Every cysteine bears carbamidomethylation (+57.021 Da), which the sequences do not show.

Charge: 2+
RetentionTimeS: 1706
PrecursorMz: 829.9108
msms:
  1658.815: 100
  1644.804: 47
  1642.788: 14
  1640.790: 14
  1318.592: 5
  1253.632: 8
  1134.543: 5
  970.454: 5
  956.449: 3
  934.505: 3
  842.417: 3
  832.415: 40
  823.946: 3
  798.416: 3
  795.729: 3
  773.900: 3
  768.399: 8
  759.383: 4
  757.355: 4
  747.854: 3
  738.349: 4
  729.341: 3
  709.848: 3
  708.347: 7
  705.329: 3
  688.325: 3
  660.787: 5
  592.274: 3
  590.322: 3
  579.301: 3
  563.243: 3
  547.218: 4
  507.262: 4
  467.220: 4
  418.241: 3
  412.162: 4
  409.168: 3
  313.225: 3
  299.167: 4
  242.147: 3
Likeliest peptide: AIGVGQYQHDVDQTK
Certainty: 90%
Close rivals: none close
Modified residues: none; Monoisotopic mass: 1657.8060 Da; Mass error: +0.6 ppm; Backbone bonds with an ion: 6 of 14; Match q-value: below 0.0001; Protein's organism: Flavobacterium johnsoniae
Fragment assignments: 242.147 = b3, 590.322 = y5, 688.325 = y6-NH3, 705.329 = y6, 729.341 = y13-NH3++, 747.854 = b14-H2O++, 842.417 = y7, 970.454 = y8, 1318.592 = y11

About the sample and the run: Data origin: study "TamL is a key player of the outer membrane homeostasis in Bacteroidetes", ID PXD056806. The origin of the sample is Flavobacterium johnsoniae. Recorded for this sample: medium: CYE medium. Digest: trypsin. These spectra were measured on timsTOF Pro.